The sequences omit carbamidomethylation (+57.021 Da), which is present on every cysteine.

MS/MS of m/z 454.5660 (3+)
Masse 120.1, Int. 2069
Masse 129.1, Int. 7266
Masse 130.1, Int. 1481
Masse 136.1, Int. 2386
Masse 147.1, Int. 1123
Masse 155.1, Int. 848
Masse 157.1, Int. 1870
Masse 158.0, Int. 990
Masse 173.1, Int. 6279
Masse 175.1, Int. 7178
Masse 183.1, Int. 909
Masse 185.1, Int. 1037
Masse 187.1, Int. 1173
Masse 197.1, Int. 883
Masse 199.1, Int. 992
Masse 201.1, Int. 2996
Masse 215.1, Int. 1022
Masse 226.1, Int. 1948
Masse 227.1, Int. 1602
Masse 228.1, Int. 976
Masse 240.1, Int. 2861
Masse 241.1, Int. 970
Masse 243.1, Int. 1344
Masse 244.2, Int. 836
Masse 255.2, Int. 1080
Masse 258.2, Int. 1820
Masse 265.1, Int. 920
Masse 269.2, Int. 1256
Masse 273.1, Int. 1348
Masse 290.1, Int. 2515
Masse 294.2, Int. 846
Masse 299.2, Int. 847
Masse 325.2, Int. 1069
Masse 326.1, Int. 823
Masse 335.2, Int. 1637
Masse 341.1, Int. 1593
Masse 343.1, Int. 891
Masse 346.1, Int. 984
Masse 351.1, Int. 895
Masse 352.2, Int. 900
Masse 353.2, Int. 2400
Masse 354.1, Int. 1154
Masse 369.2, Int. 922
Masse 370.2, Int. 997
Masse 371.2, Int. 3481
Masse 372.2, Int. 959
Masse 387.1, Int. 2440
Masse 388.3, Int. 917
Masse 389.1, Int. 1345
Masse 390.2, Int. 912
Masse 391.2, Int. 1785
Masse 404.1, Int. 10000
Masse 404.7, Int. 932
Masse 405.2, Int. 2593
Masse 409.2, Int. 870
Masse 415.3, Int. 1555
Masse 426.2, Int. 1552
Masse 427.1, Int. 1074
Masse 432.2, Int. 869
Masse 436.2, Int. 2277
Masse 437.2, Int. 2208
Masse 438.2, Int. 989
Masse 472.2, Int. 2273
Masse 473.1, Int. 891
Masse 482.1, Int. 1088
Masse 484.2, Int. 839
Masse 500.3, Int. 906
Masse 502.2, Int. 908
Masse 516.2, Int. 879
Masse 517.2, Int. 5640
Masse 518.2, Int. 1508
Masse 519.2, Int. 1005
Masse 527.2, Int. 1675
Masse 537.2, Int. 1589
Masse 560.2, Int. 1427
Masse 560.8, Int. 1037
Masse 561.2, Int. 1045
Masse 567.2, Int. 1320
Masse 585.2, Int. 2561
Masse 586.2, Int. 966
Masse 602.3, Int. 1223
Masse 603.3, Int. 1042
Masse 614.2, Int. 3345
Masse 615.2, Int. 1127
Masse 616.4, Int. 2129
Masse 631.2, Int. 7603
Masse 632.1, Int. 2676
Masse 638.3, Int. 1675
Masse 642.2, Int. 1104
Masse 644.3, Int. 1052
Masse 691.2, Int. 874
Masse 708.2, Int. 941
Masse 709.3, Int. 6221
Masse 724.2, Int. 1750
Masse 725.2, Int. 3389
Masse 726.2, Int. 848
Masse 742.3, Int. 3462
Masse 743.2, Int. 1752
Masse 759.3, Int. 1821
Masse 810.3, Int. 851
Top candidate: EKLTMQNLNDR
Estimated confidence: uncertain
Lower-ranked matches: EKITMQNLNDR, uncertain
Peak assignments, assuming the first:
mz,ion
157.1,y1-H2O
175.1,y1
240.1,b2-H2O
258.2,b2
273.1,y2-NH3
290.1,y2
353.2,b3-H2O
371.2,b3
372.2,b3 M+1
387.1,y3-NH3
388.3,y3-NH3 M+1
404.1,y3
472.2,b4
473.1,b4 M+1
517.2,y4
518.2,y4 M+1
631.2,y5
632.1,y5 M+1
759.3,y6

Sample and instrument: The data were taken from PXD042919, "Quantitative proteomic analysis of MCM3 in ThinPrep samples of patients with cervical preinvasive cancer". The biological material was derived from Homo sapiens. Protease for the digest: trypsin. Fragment m/z values are accurate only to about 0.5.